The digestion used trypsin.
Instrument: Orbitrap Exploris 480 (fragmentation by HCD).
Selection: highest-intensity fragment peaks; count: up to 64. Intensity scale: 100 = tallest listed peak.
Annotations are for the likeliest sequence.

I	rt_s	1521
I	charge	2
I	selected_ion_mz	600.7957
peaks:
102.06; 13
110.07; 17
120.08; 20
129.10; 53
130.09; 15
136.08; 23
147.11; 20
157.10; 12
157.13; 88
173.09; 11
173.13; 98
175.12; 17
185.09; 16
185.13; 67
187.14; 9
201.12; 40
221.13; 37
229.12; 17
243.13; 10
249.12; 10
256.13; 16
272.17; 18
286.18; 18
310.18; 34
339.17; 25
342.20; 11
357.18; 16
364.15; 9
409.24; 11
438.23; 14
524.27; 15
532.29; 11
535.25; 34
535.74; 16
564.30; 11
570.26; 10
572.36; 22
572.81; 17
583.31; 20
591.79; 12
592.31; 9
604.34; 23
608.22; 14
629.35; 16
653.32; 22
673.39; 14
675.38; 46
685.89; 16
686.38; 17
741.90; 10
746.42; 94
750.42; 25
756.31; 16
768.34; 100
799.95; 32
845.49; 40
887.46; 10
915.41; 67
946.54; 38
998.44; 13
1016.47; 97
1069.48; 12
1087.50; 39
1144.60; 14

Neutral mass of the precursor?
1199.577 Da, i.e. (m/z − 1.00728) × 2.

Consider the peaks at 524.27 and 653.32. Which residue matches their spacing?
They sit 129.05 apart, and that matches glutamate (E) (residue mass 129.04).

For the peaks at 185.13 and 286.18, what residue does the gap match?
Here the gap is 101.05, a match for threonine (T) with its residue mass of 101.05.

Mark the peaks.
mz,ion
147.11,y1
310.18,y2
409.24,y3
524.27,y4
653.32,y5
768.34,y6
915.41,y7
1016.47,y8
1087.50,y9
185.13,b2
286.18,b3
129.10,y1-18
130.09,y1-17
998.44,y8-18
1069.48,y9-18
535.25,y9-18^2
535.74,y9-17^2
157.13,a2
591.79,parent-18^2
173.09,int. AT
221.13,int. TF-28
249.12,int. TF
364.15,int. TFD
102.06,immonium E
120.08,immonium F
136.08,immonium Y

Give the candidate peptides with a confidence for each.
LATFDEDVYK
Estimated confidence: 99%